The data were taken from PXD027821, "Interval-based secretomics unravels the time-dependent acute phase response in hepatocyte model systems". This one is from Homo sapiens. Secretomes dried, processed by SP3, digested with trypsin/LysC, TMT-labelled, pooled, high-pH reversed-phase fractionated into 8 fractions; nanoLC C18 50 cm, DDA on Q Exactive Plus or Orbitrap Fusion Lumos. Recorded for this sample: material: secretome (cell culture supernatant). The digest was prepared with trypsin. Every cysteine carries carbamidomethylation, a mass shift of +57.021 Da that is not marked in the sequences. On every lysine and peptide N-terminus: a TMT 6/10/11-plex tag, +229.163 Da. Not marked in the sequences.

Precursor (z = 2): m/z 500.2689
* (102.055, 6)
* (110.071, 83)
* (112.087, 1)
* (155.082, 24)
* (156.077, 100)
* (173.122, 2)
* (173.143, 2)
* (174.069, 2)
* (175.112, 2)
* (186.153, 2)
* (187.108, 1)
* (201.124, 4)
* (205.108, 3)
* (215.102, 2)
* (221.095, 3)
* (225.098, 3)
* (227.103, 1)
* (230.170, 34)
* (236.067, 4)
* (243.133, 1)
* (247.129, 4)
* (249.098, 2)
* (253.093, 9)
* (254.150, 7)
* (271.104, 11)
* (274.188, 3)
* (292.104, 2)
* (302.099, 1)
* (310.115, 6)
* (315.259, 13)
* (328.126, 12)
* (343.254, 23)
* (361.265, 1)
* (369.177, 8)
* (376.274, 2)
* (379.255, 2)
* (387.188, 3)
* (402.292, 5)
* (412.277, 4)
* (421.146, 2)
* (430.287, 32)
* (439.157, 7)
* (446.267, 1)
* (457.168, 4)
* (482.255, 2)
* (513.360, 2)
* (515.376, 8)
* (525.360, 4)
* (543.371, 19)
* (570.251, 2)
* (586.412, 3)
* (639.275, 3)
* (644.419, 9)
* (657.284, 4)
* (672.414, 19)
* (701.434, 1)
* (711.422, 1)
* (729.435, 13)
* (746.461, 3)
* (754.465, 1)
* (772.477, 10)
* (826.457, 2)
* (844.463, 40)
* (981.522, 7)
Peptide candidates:
- LSLEGDH, high
Chemical formula: C40[13C]4H71N10[15N]O15 | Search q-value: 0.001 | Specificity: one end was not made by the enzyme
Peak identities: 102.055 E immonium, 110.071 H immonium, 156.077 y1, 201.124 SL internal, 230.170 tag ion, 243.133 LE internal, 253.093 y2-H2O, 271.104 y2, 302.099 EGD internal, 310.115 y3-H2O, 315.259 a1, 328.126 y3, 343.254 b1, 387.188 SLEG internal, 402.292 a2, 412.277 b2-H2O, 430.287 b2, 439.157 y4-H2O, 457.168 y4, 515.376 a3, 525.360 b3-H2O, 543.371 b3, 570.251 y5, 639.275 y6-H2O, 644.419 a4, 657.284 y6, 672.414 b4, 711.422 b5-H2O, 729.435 b5, 826.457 b6-H2O, 844.463 b6